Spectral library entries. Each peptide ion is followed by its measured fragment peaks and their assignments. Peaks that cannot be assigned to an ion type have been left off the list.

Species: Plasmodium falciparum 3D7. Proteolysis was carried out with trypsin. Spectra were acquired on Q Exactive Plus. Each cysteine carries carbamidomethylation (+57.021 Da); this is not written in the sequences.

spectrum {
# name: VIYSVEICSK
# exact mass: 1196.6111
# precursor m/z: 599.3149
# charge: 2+
|No.|mz|Intensity|Ion|
|:-:|:-:|:-:|:-:|
|1|102.056|27|E immonium|
|2|129.103|159|y1-H2O|
|3|130.087|61|y1-NH3|
|4|133.043|41|C(cam) immonium|
|5|136.076|623|Y immonium|
|6|147.113|105|y1|
|7|185.165|999|a2|
|8|187.109|43|int. SV|
|9|201.124|34|int. VE-CO|
|10|213.160|363|b2|
|11|223.108|85|int. YS-CO|
|12|229.119|37|int. VE|
|13|234.146|80|y2|
|14|243.135|26|int. EI|
|15|249.161|43|int. IY-CO|
|16|251.103|67|int. YS|
|17|277.156|27|int. IY|
|18|316.152|43|int. SVE|
|19|361.156|26|int. ICS|
|20|376.166|25|y3-H2O|
|21|376.222|47|b3|
|22|394.176|286|y3|
|23|429.238|36|int. SVEI|
|24|479.217|64|int. YSVE|
|25|507.262|189|y4|
|26|636.303|233|y5|
|27|735.372|174|y6|
|28|804.389|52|y7-H2O|
|29|822.405|387|y7|
|30|985.469|859|y8|
|31|1098.552|42|y9|
}
Conf.: very strong, 99%

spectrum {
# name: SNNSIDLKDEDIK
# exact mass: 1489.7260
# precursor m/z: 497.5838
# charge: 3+
|No.|mz|Intensity|Ion|
|:-:|:-:|:-:|:-:|
|1|129.103|761|y1-H2O|
|2|130.087|240|y1-NH3|
|3|147.113|564|y1|
|4|173.129|136|int. SI-CO|
|5|174.087|127|a2|
|6|183.113|45|int. SI-H2O|
|7|184.072|103|b2-H2O|
|8|185.056|248|b2-NH3|
|9|201.124|120|int. SI|
|10|202.083|478|b2|
|11|229.093|44|int. NN|
|12|242.187|110|y2-H2O|
|13|260.197|999|y2|
|14|298.114|44|b3-H2O|
|15|299.099|108|b3-NH3|
|16|360.105|101|int. DED|
|17|374.200|52|y6++|
|18|375.225|56|y3|
|19|430.193|49|int. NSID|
|20|430.741|174|y7++|
|21|488.258|125|y8++|
|22|504.265|81|y4|
|23|544.796|78|y9++|
|24|588.313|122|y10++|
|25|601.284|253|y5-H2O|
|26|619.296|312|y5|
|27|636.820|46|y11-NH3++|
|28|637.322|60|y11-NH3++ isotope|
|29|645.334|152|y11++|
|30|747.390|171|y6|
|31|860.473|109|y7|
|32|975.503|246|y8|
|33|1088.587|55|y9|
}
Conf.: very strong, 99%

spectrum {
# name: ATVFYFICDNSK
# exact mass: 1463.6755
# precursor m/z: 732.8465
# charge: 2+
|No.|mz|Intensity|Ion|
|:-:|:-:|:-:|:-:|
|1|120.081|510|F immonium|
|2|129.103|148|y1-H2O|
|3|130.087|55|y1-NH3|
|4|133.043|48|C(cam) immonium|
|5|136.076|364|Y immonium|
|6|145.098|134|a2|
|7|147.113|74|y1|
|8|155.082|182|b2-H2O|
|9|173.093|232|b2|
|10|173.129|110|int. TV-CO|
|11|183.113|41|int. TV-H2O|
|12|201.124|94|int. TV|
|13|216.135|36|y2-H2O|
|14|219.150|225|int. VF-CO|
|15|233.165|66|int. FI-CO|
|16|234.146|66|y2|
|17|247.145|169|int. VF|
|18|254.150|999|b3-H2O|
|19|261.160|40|int. FI|
|20|272.161|183|b3|
|21|276.065|55|int. CD|
|22|283.144|315|int. FY-CO|
|23|311.139|271|int. FY|
|24|330.182|46|y3-H2O|
|25|331.161|54|y3-NH3|
|26|348.190|230|y3|
|27|390.108|60|int. CDN|
|28|391.236|99|a4|
|29|401.219|41|b4-H2O|
|30|410.208|63|int. VFY|
|31|419.230|71|b4|
|32|446.188|41|y4-NH3|
|33|458.209|100|int. FYF|
|34|463.216|207|y4|
|35|477.138|50|int. CDNS|
|36|564.282|49|b5-H2O|
|37|605.238|52|y5-H2O|
|38|606.221|135|y5-NH3|
|39|623.247|608|y5|
|40|711.352|35|b6-H2O|
|41|736.331|522|y6|
|42|866.378|54|y7-NH3|
|43|883.400|904|y7|
|44|1029.440|61|y8-NH3|
|45|1046.464|885|y8|
|46|1176.509|41|y9-NH3|
|47|1193.534|656|y9|
|48|1292.604|120|y10|
}
Conf.: very strong, 99%

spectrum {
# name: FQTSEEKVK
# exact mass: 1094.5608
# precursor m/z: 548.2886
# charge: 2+
|No.|mz|Intensity|Ion|
|:-:|:-:|:-:|:-:|
|1|101.072|49|Q immonium|
|2|102.056|44|E immonium|
|3|120.081|999|F immonium|
|4|129.103|393|y1-H2O|
|5|130.087|126|y1-NH3|
|6|147.113|180|y1|
|7|240.135|77|int. EK-H2O|
|8|246.182|50|y2|
|9|248.140|22|a2|
|10|258.146|51|int. EK|
|11|259.110|146|b2-NH3|
|12|276.135|334|b2|
|13|374.278|53|y3|
|14|447.172|71|int. TSEE|
|15|465.750|113|y8-H2O++|
|16|466.244|136|y8-NH3++|
|17|474.756|22|y8++|
|18|503.322|64|y4|
|19|539.284|88|p-H2O++|
|20|632.366|65|y5|
|21|719.395|179|y6|
|22|802.429|60|y7-H2O|
|23|820.444|794|y7|
|24|931.482|94|y8-NH3|
|25|948.502|23|y8|
}
Conf.: very strong, 99%

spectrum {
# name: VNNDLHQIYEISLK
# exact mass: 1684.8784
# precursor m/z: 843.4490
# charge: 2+
|No.|mz|Intensity|Ion|
|:-:|:-:|:-:|:-:|
|1|101.072|152|Q immonium|
|2|102.055|163|E immonium|
|3|110.072|529|H immonium|
|4|129.103|999|y1-H2O|
|5|130.087|400|y1-NH3|
|6|136.076|826|Y immonium|
|7|147.113|671|y1|
|8|173.129|211|int. IS-CO|
|9|183.113|70|int. IS-H2O|
|10|186.124|82|a2|
|11|201.124|169|int. IS|
|12|214.120|332|b2|
|13|229.094|71|int. NN|
|14|230.078|71|int. ND|
|15|242.151|119|int. QI|
|16|251.151|171|int. LH|
|17|260.197|300|y2|
|18|344.121|135|int. NND|
|19|347.229|518|y3|
|20|443.192|260|b4|
|21|460.312|250|y4|
|22|565.815|197|y9++|
|23|589.359|159|y5|
|24|613.795|151|b10++|
|25|665.340|170|a6|
|26|693.329|246|b6|
|27|736.887|231|y12++|
|28|752.419|296|y6|
|29|793.913|245|y13++|
|30|821.395|316|b7|
|31|834.443|72|p-H2O++|
|32|834.935|155|p-NH3++|
|33|865.505|236|y7|
|34|917.439|76|b8-NH3|
|35|934.483|419|b8|
|36|993.561|378|y8|
|37|1097.544|182|b9|
|38|1130.621|480|y9|
|39|1226.592|400|b10|
|40|1243.691|176|y10|
|41|1322.650|166|b11-NH3|
|42|1339.665|146|b11|
|43|1426.685|111|b12|
}
Conf.: very strong, 99%